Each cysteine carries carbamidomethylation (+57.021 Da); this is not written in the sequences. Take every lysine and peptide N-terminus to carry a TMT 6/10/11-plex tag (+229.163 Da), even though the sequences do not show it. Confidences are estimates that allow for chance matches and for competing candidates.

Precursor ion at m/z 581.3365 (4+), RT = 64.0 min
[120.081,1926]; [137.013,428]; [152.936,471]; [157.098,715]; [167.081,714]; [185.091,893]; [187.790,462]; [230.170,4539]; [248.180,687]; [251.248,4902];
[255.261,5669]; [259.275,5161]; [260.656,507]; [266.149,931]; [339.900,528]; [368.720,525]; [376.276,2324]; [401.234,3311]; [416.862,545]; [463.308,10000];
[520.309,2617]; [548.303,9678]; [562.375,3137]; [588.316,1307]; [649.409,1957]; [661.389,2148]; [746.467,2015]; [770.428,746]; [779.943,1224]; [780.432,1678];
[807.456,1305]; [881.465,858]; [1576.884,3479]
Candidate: NGFIQSLKDDPSVSK [almost certain, 99%]
Chemical formula: C95[13C]12H175N22[15N]3O31
Monoisotopic mass: 2321.3199 Da
Precursor mass error: -1.3 ppm
Bonds covered: 8 of 14
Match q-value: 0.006
Protein match: Immunoglobulin G-binding protein A (spa, P38507)
Location: 297-311
Protein's organism: Staphylococcus aureus
Observed mass: 2321.317 Da
Residues whose order the peaks leave open: N1-G2, Q5-D10
Assigned peaks: y1 (376.276); y2 (463.308); y3 (562.375); y4 (649.409); y5 (746.467); b2 (401.234); b3 (548.303); b4 (661.389); b10 (1576.884); b10-H2O²⁺ (779.943); b10-NH3²⁺ (780.432); a3 (520.309); int(PS-CO) (157.098); int(PS-H2O) (167.081); int(PS) (185.091); int(KDD) (588.316); imm F (120.081); whole tag (230.170)

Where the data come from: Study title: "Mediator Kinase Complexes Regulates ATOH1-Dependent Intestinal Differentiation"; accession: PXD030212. The sample was sourced from Mus musculus. The study asks how the Mediator kinases CDK8 and CDK19 control intestinal secretory cell differentiation. Mouse small intestinal organoids lacking both kinases were compared with wild-type organoids by phospho-proteomics, and Mediator and SWI/SNF interactors were identified by immunoprecipitation (MED1, MED12, ARID1A, IgG controls). The one deposited run is a TMT-multiplexed mix of conditions. Experimental condition: material: small intestinal organoids. Protease: trypsin. MS instrument: Orbitrap Exploris 480.